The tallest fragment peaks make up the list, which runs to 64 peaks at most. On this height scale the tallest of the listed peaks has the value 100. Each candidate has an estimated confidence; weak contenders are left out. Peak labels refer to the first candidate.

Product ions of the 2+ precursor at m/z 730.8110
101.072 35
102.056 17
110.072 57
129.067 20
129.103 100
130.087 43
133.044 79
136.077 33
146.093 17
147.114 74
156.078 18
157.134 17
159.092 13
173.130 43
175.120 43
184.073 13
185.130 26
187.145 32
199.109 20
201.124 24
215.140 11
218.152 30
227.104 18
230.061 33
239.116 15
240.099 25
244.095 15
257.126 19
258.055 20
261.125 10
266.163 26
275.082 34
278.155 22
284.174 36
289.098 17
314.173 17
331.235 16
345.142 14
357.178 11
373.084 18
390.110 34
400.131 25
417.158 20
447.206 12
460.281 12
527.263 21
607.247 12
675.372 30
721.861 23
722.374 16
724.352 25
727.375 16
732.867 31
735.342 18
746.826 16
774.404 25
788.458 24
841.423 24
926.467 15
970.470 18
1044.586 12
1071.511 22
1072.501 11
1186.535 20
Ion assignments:
m/z 102.056: imm(E)
m/z 110.072: imm(H)
m/z 129.103: y1-18
m/z 130.087: y1-17
m/z 133.044: a1
m/z 147.114: y1
m/z 258.055: b2-17
m/z 266.163: y2-18
m/z 275.082: b2
m/z 284.174: y2
m/z 345.142: internal TEN
m/z 357.178: internal LNE
m/z 373.084: b3-17
m/z 390.110: b3
m/z 527.263: y4
m/z 727.375: y6
m/z 841.423: y7
m/z 970.470: y8
m/z 1071.511: y9
m/z 1186.535: y10
What it could be:
  C[+57.0215]NDTENSLNEHK (confidence 99%)
Modifications: carbamidomethylation on C1; Share of listed intensity explained: 42%; Cleavages seen: 8 of 11; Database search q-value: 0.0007; Taxon: Candida albicans; Precursor neutral mass: 1459.607 Da; Peptide ends: one end was not made by the enzyme

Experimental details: Material from Candida albicans was analysed. Sample details: material: isolated mitochondria; extract: FASP trypsin digest. Peptides were generated by digestion with trypsin. Instrument = LTQ Orbitrap Elite; fragmentation = HCD.